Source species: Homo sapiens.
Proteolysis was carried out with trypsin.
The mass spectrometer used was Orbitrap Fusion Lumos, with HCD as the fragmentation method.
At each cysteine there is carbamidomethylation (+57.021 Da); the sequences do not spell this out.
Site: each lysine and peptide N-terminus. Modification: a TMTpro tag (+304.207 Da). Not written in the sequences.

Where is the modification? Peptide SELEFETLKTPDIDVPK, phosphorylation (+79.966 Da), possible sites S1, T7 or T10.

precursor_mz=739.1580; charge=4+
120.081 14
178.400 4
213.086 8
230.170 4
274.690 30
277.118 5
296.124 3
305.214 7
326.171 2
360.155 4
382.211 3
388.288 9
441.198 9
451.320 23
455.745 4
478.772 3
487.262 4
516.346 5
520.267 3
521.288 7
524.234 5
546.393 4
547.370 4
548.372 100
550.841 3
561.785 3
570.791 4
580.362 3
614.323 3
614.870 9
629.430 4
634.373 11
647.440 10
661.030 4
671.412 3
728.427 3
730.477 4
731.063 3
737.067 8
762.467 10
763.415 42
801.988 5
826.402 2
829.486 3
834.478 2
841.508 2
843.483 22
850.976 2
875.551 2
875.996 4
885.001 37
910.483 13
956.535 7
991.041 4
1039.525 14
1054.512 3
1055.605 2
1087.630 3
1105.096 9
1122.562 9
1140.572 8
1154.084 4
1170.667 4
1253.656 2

For b9^2 at 843.483, b7 at 1140.572 and b8 at 1253.656, T10 gives a match and placement on T7 gives none. The modification must be on T10, not on S1, to fit b4 at 763.415, b9^2 at 843.483 and b6 at 1039.525. The modification is on T10: SELEFETLKT[+79.9663]PDIDVPK.

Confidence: 0.99
Peaks accounted for: immonium F 120.081, int PD 213.086, y2^2 274.690, int EF 277.118, whole tag 305.214, int PDI 326.171, int PDID 441.198, y1 451.320, b2 521.288, int LK 546.393, y2 548.372, int KT[+79.9663] 614.323, y3-H2O 629.430, b3 634.373, y3 647.440, y13^3 731.063, y4 762.467, b4 763.415, y9-H3PO4^2 801.988, int KT[+79.9663]PD 826.402, b9-H2O^2 834.478, b9^2 843.483, y9^2 850.976, y5 875.551, b10-H3PO4^2 885.001, b5 910.483, b12-H3PO4^2 991.041, b6 1039.525, y7 1087.630, b14-H3PO4^2 1105.096, b7-H2O 1122.562, b7 1140.572, b14^2 1154.084, y8-H3PO4 1170.667, b8 1253.656